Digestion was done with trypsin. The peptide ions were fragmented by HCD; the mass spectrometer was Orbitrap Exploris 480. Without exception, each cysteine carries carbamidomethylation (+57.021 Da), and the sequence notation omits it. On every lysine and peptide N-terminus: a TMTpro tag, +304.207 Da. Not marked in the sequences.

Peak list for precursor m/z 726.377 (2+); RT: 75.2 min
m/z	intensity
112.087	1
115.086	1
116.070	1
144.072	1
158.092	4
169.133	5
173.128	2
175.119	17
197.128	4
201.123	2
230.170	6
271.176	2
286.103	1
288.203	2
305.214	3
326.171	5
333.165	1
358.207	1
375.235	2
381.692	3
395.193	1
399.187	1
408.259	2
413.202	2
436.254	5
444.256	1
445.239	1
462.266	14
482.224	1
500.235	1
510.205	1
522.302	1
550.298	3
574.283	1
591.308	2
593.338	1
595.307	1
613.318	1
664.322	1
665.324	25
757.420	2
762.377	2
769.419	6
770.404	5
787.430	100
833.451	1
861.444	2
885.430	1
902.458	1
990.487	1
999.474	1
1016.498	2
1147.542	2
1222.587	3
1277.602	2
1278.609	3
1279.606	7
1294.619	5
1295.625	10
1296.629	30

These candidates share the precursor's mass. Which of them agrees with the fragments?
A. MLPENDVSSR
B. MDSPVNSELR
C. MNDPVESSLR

Selected: C, MNDPVESSLR.

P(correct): 99%
Peak identities: {"y7": 787.430, "b3": 665.324, "y1": 175.119, "y4": 462.266, "y7-H2O": 769.419, "y7-NH3": 770.404, "internal-PVE": 326.171, "b1": 436.254, "internal-PV-CO": 169.133, "internal-PV": 197.128, "y1-NH3": 158.092, "intact tag": 305.214, "b2": 550.298, "b5": 861.444, "y2": 288.203, "y2-NH3": 271.176, "internal-PVES": 413.202, "internal-SL-CO": 173.128, "a1": 408.259, "y3": 375.235, "y9": 1016.498, "y5": 591.308, "b4": 762.377, "internal-SL": 201.123, "y4-NH3": 445.239, "b6": 990.487, "y8-NH3": 885.430, "a5": 833.451, "immonium R-NH3": 112.087, "y9-NH3²⁺": 500.235, "y3-NH3": 358.207, "y8": 902.458, "y9-NH3": 999.474, "a2": 522.302, "y5-NH3": 574.283, "internal-PVESSL": 613.318, "y4-H2O": 444.256}